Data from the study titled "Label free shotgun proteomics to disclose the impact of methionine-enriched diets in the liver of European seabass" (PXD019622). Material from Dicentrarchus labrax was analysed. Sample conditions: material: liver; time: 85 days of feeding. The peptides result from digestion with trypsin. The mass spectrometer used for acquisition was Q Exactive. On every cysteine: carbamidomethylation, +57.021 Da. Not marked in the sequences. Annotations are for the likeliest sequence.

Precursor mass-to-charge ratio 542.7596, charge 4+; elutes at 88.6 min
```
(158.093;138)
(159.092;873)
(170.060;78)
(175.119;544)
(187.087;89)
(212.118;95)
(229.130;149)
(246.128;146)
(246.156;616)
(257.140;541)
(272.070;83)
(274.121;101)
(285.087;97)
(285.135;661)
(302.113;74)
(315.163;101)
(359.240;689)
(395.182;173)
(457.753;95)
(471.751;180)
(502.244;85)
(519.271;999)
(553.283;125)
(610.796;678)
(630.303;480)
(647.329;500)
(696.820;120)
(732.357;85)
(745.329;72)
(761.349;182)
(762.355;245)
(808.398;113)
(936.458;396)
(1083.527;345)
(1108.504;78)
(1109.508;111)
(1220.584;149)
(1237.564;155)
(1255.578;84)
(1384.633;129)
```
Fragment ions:
175.119,y1
246.156,y2
359.240,y3
519.271,y4
647.329,y5
762.355,y6
285.135,b2
732.357,b5
471.751,b7^2
553.283,b8^2
1220.584,b9
610.796,b9^2
761.349,b11^2
158.093,y1-17
229.130,y2-17
502.244,y4-17
630.303,y5-17
745.329,y6-17
395.182,b3-18
257.140,a2
246.128,int. CL-28
274.121,int. CL
302.113,int. DW
159.092,imm(W)
Peptide matches:
1) HFQYRPLYDWDQCLAR (0.99)
Calculated monoisotopic mass: 2167.0058 Da
Error: +1.6 ppm
Matched intensity: 80%
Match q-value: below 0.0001
Protein: Hydroxy-delta-5-steroid dehydrogenase, 3 beta- and steroid delta-isomerase (hsd3b7, A0A8C4ES60)
Position in protein: 335-350
Taxon: Dicentrarchus labrax
Precursor neutral mass: 2167.009 Da
Order taken from the database: H1-F2, Q3-R5, P6-L7